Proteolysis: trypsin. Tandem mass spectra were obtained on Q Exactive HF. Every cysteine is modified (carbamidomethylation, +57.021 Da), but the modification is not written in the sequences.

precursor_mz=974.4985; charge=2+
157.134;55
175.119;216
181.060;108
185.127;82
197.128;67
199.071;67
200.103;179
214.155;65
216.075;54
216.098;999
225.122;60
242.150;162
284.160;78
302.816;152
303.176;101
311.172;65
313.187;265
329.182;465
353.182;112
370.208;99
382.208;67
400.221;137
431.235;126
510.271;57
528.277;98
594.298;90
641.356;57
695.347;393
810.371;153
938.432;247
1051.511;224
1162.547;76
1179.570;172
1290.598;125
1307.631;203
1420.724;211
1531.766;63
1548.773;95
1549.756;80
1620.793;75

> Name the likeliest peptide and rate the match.
SQLAQLQQLQDTYQQR - firm, 99%

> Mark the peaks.
- y1, 175.119
- y2, 303.176
- y3, 431.235
- y4, 594.298
- y5, 695.347
- y6, 810.371
- y7, 938.432
- y8, 1051.511
- y9, 1179.570
- y10, 1307.631
- y11, 1420.724
- y12, 1548.773
- b2, 216.098
- b3, 329.182
- b4, 400.221
- b5, 528.277
- b6, 641.356
- y9-NH3, 1162.547
- y10-NH3, 1290.598
- b2-NH3, 199.071
- b3-H2O, 311.172
- b4-H2O, 382.208
- b5-H2O, 510.271
- internal-LA-CO, 157.134
- internal-LA, 185.127
- internal-AQ, 200.103
- internal-QL-CO, 214.155
- internal-QL, 242.150
- internal-QLA, 313.187
- internal-QLQ, 370.208

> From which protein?
Uroporphyrin-III C-methyltransferase (hemX, B4F1X1, Proteus mirabilis), residues 75 to 90.

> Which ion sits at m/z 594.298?
Peak m/z 594.298 -> y4: the last 4 residues (YQQR), charge 1+.

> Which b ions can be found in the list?
b2, b3, b4, b5 and b6.